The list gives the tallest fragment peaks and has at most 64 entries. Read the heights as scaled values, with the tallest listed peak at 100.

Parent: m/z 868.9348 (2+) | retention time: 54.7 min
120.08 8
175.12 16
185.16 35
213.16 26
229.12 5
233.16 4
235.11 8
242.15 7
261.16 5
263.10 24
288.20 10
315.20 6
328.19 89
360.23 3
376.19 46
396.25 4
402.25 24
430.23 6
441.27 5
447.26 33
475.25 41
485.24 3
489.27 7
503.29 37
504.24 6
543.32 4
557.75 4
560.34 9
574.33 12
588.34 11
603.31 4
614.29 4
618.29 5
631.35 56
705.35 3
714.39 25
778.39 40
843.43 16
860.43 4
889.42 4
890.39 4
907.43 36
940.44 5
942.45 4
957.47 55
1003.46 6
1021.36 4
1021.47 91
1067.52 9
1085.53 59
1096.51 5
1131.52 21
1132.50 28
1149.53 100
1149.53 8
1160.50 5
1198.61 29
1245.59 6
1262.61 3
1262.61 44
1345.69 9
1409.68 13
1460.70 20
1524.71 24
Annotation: y1 +R = 175.12 | y2 +I = 288.20 | y3 +N = 402.25 | y4 +T = 503.29 | y5 +A = 574.33 | y6 +G = 631.35 | y7 +M(ox) = 778.39 | y8 +E = 907.43 | y9 +N = 1021.47 | y10 +Q = 1149.53 | y11 +L = 1262.61 | y12 +F = 1409.68 | y12++ = 705.35 | y13 +D = 1524.71 | b2 +VI = 213.16 | b3 +D = 328.19 | b4 +F = 475.25 | b5 +L = 588.34 | y7-CH4SO = 714.39 | y8-CH4SO = 843.43 | y8-H2O = 889.42 | y9-CH4SO = 957.47 | y9-H2O = 1003.46 | y10-CH4SO = 1085.53 | y10-H2O = 1131.52 | y10-NH3 = 1132.50 | y11-CH4SO = 1198.61 | y11-NH3 = 1245.59 | y12-CH4SO = 1345.69 | y13-CH4SO = 1460.70 | b8-NH3 = 942.45 | a2 = 185.16 | a4 = 447.26 | a5 = 560.34 | parent-NH3++ = 860.43 | int. ID = 229.12 | int. FL-CO = 233.16 | int. DF-CO = 235.11 | int. LQ = 242.15 | int. FL = 261.16 | int. DF = 263.10 | int. IDF = 376.19 | int. IDFL = 489.27 | int. DFLQ = 504.24 | F immonium = 120.08
Proposed sequence: VIDFLQNEM(ox)GATNIR - 99%
Modifications: oxidation on M9
Calculated monoisotopic mass: 1735.8563 Da
Share of listed intensity explained: 85%
Cleavages seen: 13 of 14
From protein: Isocitrate dehydrogenase [NADP] (icd, P65099)
Stretches of unproven order: V1-I2

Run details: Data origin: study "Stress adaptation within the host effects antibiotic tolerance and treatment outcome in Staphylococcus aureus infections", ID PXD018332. Sample origin: Staphylococcus aureus. Conditions of this sample: extract: insoluble protein fraction, trypsin digest. Proteins were cut into peptides with trypsin. Recorded on Q Exactive.